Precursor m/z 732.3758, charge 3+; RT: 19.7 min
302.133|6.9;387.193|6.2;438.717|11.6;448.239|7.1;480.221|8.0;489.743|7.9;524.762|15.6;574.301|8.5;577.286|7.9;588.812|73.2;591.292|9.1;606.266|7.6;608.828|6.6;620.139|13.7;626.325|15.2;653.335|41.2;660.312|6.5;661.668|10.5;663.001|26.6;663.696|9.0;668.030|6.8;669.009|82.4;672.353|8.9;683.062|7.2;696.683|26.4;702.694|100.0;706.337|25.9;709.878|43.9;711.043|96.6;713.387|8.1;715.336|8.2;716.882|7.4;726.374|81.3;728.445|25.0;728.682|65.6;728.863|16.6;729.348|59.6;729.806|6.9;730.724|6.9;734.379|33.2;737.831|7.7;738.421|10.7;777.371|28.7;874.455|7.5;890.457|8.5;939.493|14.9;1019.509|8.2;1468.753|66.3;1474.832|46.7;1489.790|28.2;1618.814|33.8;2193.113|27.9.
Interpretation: SREKM[Oxidation]DLTAKELAEEKETA (firm)
Modified residues: oxidation on M5; Formula: C90H155N25O36S; Monoisotopic mass: 2194.0787 Da; Bond coverage: 9 of 18; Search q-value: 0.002; Species: Camelus dromedarius; Observed mass: 2194.106 Da
Peak assignments:
302.133|6.9 "y3-H2O";387.193|6.2 "int(EEK)";438.717|11.6 "b7²⁺";448.239|7.1 "y4";480.221|8.0 "?";489.743|7.9 "?";524.762|15.6 "b9²⁺";574.301|8.5 "y10²⁺";577.286|7.9 "y5";588.812|73.2 "b10²⁺";591.292|9.1 "?";606.266|7.6 "?";608.828|6.6 "?";620.139|13.7 "?";626.325|15.2 "?";653.335|41.2 "b11²⁺";660.312|6.5 "?";661.668|10.5 "?";663.001|26.6 "?";663.696|9.0 "?";668.030|6.8 "?";669.009|82.4 "?";672.353|8.9 "?";683.062|7.2 "?";696.683|26.4 "?";702.694|100.0 "?";706.337|25.9 "y6";709.878|43.9 "b12²⁺";711.043|96.6 "prec-CH4SO³⁺";713.387|8.1 "?";715.336|8.2 "?";716.882|7.4 "y13²⁺";726.374|81.3 "prec-H2O³⁺";728.445|25.0 "?";728.682|65.6 "?";728.863|16.6 "?";729.348|59.6 "?";729.806|6.9 "?";730.724|6.9 "?";734.379|33.2 "?";737.831|7.7 "?";738.421|10.7 "?";777.371|28.7 "y7";874.455|7.5 "b15²⁺";890.457|8.5 "y8";939.493|14.9 "?";1019.509|8.2 "y9";1468.753|66.3 "?";1474.832|46.7 "?";1489.790|28.2 "b13";1618.814|33.8 "b14";2193.113|27.9 "?".

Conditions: Material from Camelus dromedarius was analysed. Recorded for this sample: run type: fraction series; material: supraoptic nucleus; setting: summer; extract: aqueous 2,5-dihydroxybenzoic acid extract, C18 HPLC fraction. Keep in mind that nobody digested this sample with a protease before measuring it. Measurements were performed with impact HD as the instrument.